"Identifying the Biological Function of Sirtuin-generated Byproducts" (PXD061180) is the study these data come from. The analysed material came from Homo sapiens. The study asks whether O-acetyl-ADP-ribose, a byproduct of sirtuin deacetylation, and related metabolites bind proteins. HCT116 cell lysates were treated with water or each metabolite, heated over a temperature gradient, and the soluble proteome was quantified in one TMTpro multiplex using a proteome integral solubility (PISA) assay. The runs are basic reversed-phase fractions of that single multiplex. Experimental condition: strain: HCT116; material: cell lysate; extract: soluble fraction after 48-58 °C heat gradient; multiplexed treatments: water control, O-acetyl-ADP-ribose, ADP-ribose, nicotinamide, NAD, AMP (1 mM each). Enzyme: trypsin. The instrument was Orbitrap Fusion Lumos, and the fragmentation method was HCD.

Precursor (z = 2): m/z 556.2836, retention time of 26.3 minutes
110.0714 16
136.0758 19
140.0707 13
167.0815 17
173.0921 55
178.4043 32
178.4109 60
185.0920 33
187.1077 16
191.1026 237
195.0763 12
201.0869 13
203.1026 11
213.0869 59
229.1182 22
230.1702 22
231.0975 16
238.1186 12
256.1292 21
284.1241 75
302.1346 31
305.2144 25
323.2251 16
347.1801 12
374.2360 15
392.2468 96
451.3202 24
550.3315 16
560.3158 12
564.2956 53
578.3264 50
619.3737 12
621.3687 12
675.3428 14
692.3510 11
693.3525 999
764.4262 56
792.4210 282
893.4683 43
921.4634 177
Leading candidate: [+304.2071]-SWDVETA - confident
Modified residues: a TMTpro tag on the N-terminus
Explained intensity: 81%
Bond coverage: 5 of 6
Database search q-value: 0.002
Protein match: Ubiquitin-conjugating enzyme E2 K (UBE2K, P61086)
Measured neutral mass: 1110.553 Da
Residues whose order the peaks leave open: T6-A7
Marked peaks:
110.0714 16 unassigned
136.0758 19 unassigned
140.0707 13 unassigned
167.0815 17 unassigned
173.0921 55 y2-H2O+
178.4043 32 unassigned
178.4109 60 unassigned
185.0920 33 unassigned
187.1077 16 unassigned
191.1026 237 y2+
195.0763 12 unassigned
201.0869 13 unassigned
203.1026 11 int ET-CO
213.0869 59 int ET-H2O
229.1182 22 int VE
230.1702 22 unassigned
231.0975 16 int ET
238.1186 12 unassigned
256.1292 21 unassigned
284.1241 75 unassigned
302.1346 31 y3-H2O+
305.2144 25 cleaved tag
323.2251 16 unassigned
347.1801 12 unassigned
374.2360 15 unassigned
392.2468 96 b1+
451.3202 24 unassigned
550.3315 16 a2+
560.3158 12 b2-H2O+
564.2956 53 unassigned
578.3264 50 b2+
619.3737 12 unassigned
621.3687 12 unassigned
675.3428 14 b3-H2O+
692.3510 11 unassigned
693.3525 999 b3+
764.4262 56 a4+
792.4210 282 b4+
893.4683 43 a5+
921.4634 177 b5+